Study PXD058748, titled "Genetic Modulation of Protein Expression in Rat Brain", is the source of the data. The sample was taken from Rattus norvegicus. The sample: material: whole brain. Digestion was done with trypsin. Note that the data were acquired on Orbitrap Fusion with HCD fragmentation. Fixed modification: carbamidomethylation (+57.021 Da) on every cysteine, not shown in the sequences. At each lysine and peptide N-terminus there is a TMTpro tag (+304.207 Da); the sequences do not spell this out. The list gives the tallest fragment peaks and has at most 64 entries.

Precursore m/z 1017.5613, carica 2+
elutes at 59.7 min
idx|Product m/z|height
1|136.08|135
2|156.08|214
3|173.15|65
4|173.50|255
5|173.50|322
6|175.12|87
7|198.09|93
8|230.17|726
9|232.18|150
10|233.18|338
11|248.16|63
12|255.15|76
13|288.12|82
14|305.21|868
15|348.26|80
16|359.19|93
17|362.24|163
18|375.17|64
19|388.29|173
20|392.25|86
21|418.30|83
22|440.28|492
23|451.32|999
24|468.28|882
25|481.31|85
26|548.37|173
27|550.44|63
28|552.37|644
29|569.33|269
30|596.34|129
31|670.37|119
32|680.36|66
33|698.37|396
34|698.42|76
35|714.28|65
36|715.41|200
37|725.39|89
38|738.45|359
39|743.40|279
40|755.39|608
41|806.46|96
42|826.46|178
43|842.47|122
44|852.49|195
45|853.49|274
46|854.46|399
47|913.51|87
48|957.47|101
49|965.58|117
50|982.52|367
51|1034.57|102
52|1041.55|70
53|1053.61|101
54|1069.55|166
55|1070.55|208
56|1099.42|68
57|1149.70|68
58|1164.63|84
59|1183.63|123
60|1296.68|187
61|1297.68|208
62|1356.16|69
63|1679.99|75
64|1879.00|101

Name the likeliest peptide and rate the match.
YTEGVQSLNWTK
Probability correct: 0.99

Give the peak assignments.
- imm(Y), 136.08
- internal TEG, 288.12
- cleaved tag, 305.21
- a1, 440.28
- y1, 451.32
- b1, 468.28
- y2, 552.37
- b2, 569.33
- a3, 670.37
- b3-H2O, 680.36
- b3, 698.37
- y3, 738.45
- b4, 755.39
- a5, 826.46
- y4, 852.49
- b5, 854.46
- y5, 965.58
- b6, 982.52
- a7, 1041.55
- b7, 1069.55
- b7 isotope, 1070.55
- b8-H2O, 1164.63
- b9, 1296.68
- b9 isotope, 1297.68

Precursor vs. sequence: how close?
Compared with the calculated m/z (1017.5612), the error amounts to +0.1 ppm.

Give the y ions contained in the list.
y1, y2, y3, y4 and y5.

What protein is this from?
FACT complex subunit (Supt16h, D4A4J0), residues 893 to 904.

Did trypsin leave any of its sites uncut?
Missed cleavages: none.